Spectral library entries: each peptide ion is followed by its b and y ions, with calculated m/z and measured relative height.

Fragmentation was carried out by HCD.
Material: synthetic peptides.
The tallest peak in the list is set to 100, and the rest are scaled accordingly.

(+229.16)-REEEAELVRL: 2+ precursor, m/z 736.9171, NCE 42
1185.6312 12 (b_8)
1087.5630 18 (y_9)
1086.5629 17 (b_7)
973.4788 54 (b_6)
958.5204 8 (y_8)
844.4362 7 (b_5)
829.4778 9 (y_7)
773.3991 13 (b_4)
700.4352 17 (y_6)
671.3698 15 (b_9++)
644.3565 11 (b_3)
629.3981 3 (y_5)
593.3193 18 (b_8++)
544.2852 14 (y_9++)
543.7851 41 (b_7++)
515.3139 7 (b_2)
500.3555 21 (y_4)
487.2430 100 (b_6++)
422.7217 12 (b_5++)
387.2714 32 (y_3)
386.2713 24 (b_1)
288.2030 14 (y_2)
132.1019 2 (y_1)

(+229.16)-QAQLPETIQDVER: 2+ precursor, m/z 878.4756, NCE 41
1398.7223 11 (y_12)
1353.7212 2 (b_10)
1327.6852 4 (y_11)
1199.6266 10 (y_10)
1110.6356 1 (b_8)
1086.5426 38 (y_9)
997.5516 8 (b_7)
989.4898 4 (y_8)
896.5039 10 (b_6)
860.4472 16 (y_7)
767.4613 1 (b_5)
759.3995 6 (y_6)
670.4086 49 (b_4)
646.3155 6 (y_5)
557.3245 100 (b_3)
518.2569 8 (y_4)
429.2659 47 (b_2)
403.2299 64 (y_3)
358.2288 64 (b_1)
304.1616 8 (y_2)
175.1190 55 (y_1)

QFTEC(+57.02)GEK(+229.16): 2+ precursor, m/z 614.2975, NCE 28
952.4607 49 (y_6)
851.4130 28 (y_5)
722.3704 79 (y_4)
666.2552 3 (b_5)
562.3398 100 (y_3)
550.2682 6 (y_7++)
506.2245 14 (b_4)
505.3183 19 (y_2)
476.7340 16 (y_6++)
426.2101 7 (y_5++)
377.1819 11 (b_3)
376.2757 49 (y_1)
361.6889 25 (y_4++)
276.1343 33 (b_2)

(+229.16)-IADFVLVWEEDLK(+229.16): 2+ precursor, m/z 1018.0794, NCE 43
1260.7037 3 (y_8)
1147.6196 3 (y_7)
1048.5513 8 (y_6)
987.6076 8 (b_7)
888.5392 27 (b_6)
862.4719 6 (y_5)
775.4551 39 (b_5)
733.4293 5 (y_4)
676.3867 47 (b_4)
604.3867 6 (y_3)
529.3184 100 (b_3)
489.3598 30 (y_2)
414.2914 13 (b_2)
376.2757 27 (y_1)
343.2543 25 (b_1)

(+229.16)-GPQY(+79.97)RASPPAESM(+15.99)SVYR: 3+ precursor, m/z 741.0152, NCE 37
1152.5354 24 (y_10)
1069.5029 16 (b_7)
1055.4827 20 (y_9)
1023.9633 10 (b_16++)
967.9269 5 (y_16++)
892.8975 7 (b_14++)
775.8637 20 (b_12++)
758.3502 17 (y_6)
755.3327 13 (b_4)
732.3477 77 (b_11++)
667.8264 75 (b_10++)
632.3079 6 (b_9++)
583.7815 10 (b_8++)
576.7713 37 (y_10++)
535.2551 100 (b_7++)
528.2449 7 (y_9++)
524.2827 22 (y_4)
512.3030 27 (b_3)
491.7391 29 (b_6++)
456.2205 62 (b_5++)
437.2507 18 (y_3)
338.1823 16 (y_2)
287.1917 38 (b_1)
175.1190 94 (y_1)

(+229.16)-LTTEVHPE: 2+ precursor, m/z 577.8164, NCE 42
910.5195 3 (b_6)
773.4606 37 (b_5)
674.3922 100 (b_4)
545.3496 13 (b_3)
455.7634 1 (b_6++)
444.3019 9 (b_2)
382.1721 3 (y_3)
343.2543 12 (b_1)
245.1132 85 (y_2)
148.0604 2 (y_1)

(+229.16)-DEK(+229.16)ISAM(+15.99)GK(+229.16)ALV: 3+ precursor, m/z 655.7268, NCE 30
1134.6754 6 (y_9)
1021.5913 12 (y_8)
934.5593 6 (y_7)
868.0050 3 (b_10++)
863.5222 12 (y_6)
810.9916 21 (y_11++)
746.4703 18 (y_10++)
716.4868 29 (y_5)
659.4653 6 (y_4)
653.8575 6 (b_8++)
551.8290 85 (b_6++)
516.3105 100 (b_5++)
474.2397 26 (b_2)
472.7945 85 (b_4++)
467.7833 3 (y_7++)
416.2525 50 (b_3++)
345.1971 68 (b_1)
231.1703 12 (y_2)

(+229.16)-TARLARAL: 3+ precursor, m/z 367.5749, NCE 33
742.4773 2 (b_5)
543.3613 55 (y_5)
485.3114 3 (b_7++)
449.7928 5 (b_6++)
430.2773 100 (y_4)
402.2550 43 (b_2)
385.7534 16 (y_7++)
371.7423 26 (b_5++)
359.2401 18 (y_3)
350.2348 4 (y_6++)
336.2237 10 (b_4++)
331.2179 43 (b_1)
279.6817 47 (b_3++)
272.1843 3 (y_5++)
215.6423 2 (y_4++)
203.1390 12 (y_2)
132.1019 25 (y_1)

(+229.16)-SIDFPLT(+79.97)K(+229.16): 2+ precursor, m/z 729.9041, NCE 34
914.4950 4 (y_5)
902.5185 8 (b_6)
789.4344 3 (b_5)
767.4266 4 (y_4)
692.3817 38 (b_4)
545.3132 100 (b_3)
430.2863 14 (b_2)
376.2757 44 (y_1)
317.2022 19 (b_1)

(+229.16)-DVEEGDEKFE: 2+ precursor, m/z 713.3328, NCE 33
1131.5367 17 (b_8)
1003.4418 91 (b_7)
874.3992 100 (b_6)
759.3722 15 (b_5)
702.3508 22 (b_4)
639.8062 53 (b_9++)
573.3082 28 (b_3)
444.2656 10 (b_2)
423.2238 14 (y_3)
345.1971 12 (b_1)
295.1288 21 (y_2)
148.0604 2 (y_1)

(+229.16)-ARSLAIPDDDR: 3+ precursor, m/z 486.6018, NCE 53
728.4617 8 (b_5)
657.4245 10 (b_4)
617.2526 9 (y_5)
544.3405 6 (b_3)
527.3163 46 (b_8++)
520.1998 7 (y_4)
457.3084 4 (b_2)
421.2765 2 (b_6++)
405.1729 17 (y_3)
364.7345 11 (b_5++)
329.2159 8 (b_4++)
309.1299 1 (y_5++)
301.2073 14 (b_1)
290.1459 64 (y_2)
272.6739 20 (b_3++)
229.1579 32 (b_2++)
175.1190 100 (y_1)

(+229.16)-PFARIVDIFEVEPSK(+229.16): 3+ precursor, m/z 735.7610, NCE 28
1645.9152 1 (b_12)
1417.8041 2 (b_10)
1177.6666 7 (y_8)
1064.5825 2 (y_7)
1028.6090 2 (b_7)
917.5141 4 (y_6)
915.5036 2 (b_14++)
871.9875 1 (b_13++)
823.4612 90 (b_12++)
788.4716 14 (y_5)
758.9399 43 (b_11++)
709.4057 51 (b_10++)
701.4296 2 (b_4)
689.4031 28 (y_4)
644.8844 10 (b_9++)
571.3502 10 (b_8++)
560.3605 100 (y_3)
532.7949 2 (y_7++)
514.8082 51 (b_7++)
463.3078 8 (y_2)
457.2947 1 (b_6++)
376.2757 10 (y_1)
351.2184 2 (b_4++)
345.2052 4 (y_4++)
280.6839 29 (y_3++)
232.1575 2 (y_2++)

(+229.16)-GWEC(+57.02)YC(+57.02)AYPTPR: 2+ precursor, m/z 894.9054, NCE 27
1517.6390 21 (b_10)
1502.6191 12 (y_11)
1319.5387 100 (b_8)
1316.5398 33 (y_10)
1187.4972 48 (y_9)
1156.4753 51 (b_7)
1085.4382 19 (b_6)
1027.4666 23 (y_8)
925.4075 31 (b_5)
864.4033 27 (y_7)
762.3442 31 (b_4)
704.3726 21 (y_6)
633.3355 41 (y_5)
602.3136 91 (b_3)
473.2710 55 (b_2)
470.2722 94 (y_4)
287.1917 43 (b_1)
272.1717 55 (y_2)
175.1190 16 (y_1)

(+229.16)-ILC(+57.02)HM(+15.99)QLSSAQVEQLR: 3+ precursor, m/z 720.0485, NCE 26
1405.7104 3 (y_12)
1258.6750 25 (y_11)
1130.6165 39 (y_10)
1017.5323 100 (y_9)
992.5133 4 (b_15++)
935.9713 5 (b_14++)
930.5003 41 (y_8)
900.4633 6 (b_5)
871.9420 5 (b_13++)
843.4683 24 (y_7)
807.4207 11 (b_12++)
772.4312 25 (y_6)
771.8883 4 (y_13++)
757.8865 15 (b_11++)
753.4279 29 (b_4)
703.3588 11 (y_12++)
693.8572 5 (b_10++)
658.3386 8 (b_9++)
644.3726 17 (y_5)
616.3690 17 (b_3)
614.8226 16 (b_8++)
571.3066 69 (b_7++)
545.3042 16 (y_4)
514.7646 94 (b_6++)
456.3383 3 (b_2)
450.7353 59 (b_5++)
416.2616 10 (y_3)
377.2176 30 (b_4++)
343.2543 4 (b_1)
288.2030 5 (y_2)
175.1190 12 (y_1)